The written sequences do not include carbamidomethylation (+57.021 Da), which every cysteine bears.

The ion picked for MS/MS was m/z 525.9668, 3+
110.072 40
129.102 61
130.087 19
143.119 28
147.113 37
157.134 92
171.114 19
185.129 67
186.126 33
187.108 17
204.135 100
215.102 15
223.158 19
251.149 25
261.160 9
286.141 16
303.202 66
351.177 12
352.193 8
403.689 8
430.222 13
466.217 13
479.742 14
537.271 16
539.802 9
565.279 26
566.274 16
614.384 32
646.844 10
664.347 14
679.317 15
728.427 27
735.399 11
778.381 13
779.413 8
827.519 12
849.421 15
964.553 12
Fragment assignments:
110.072  immonium H
129.102  y1-H2O
130.087  y1-NH3
143.119  internal AV-CO
147.113  y1
157.134  a2
171.114  internal AV
185.129  b2
187.108  y2-NH3
204.135  y2
215.102  internal VD
286.141  internal AVD
303.202  y3
351.177  internal VNH
539.802  y10^2
614.384  y6
646.844  y12^2
728.427  y7
964.553  y9
Call: IAVDVNHVNPTIVGK, firm, 99%
Mods: none; Calculated mass: 1574.8780 Da; Mass error: +0.3 ppm; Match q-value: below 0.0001; Protein: tRNA uridine(34) hydroxylase (trhO, Q04MY5); Species: Streptococcus pneumoniae; Observed mass: 1574.879 Da; Residues the ladder does not order: I1-A2, D4-V5, H7-V8, P10-I12

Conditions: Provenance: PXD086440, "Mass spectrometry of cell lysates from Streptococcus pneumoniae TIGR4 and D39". Species in the dataset: Streptococcus pneumoniae TIGR4 and Streptococcus pneumoniae D39. Cell lysates of Streptococcus pneumoniae strains TIGR4, a TIGR4 prp deletion mutant and D39 were fractionated by size-exclusion chromatography to identify an unknown protease. Protein bands from SDS-PAGE of the collected fractions were excised and identified by LC-MS/MS. The sample: strain: TIGR4; genotype: wild type; material: cell lysate; extract: size-exclusion fractions 4-5, >10 kDa, SDS-PAGE band. The proteins were cleaved with trypsin. The mass spectrometer used for acquisition was Q Exactive HF.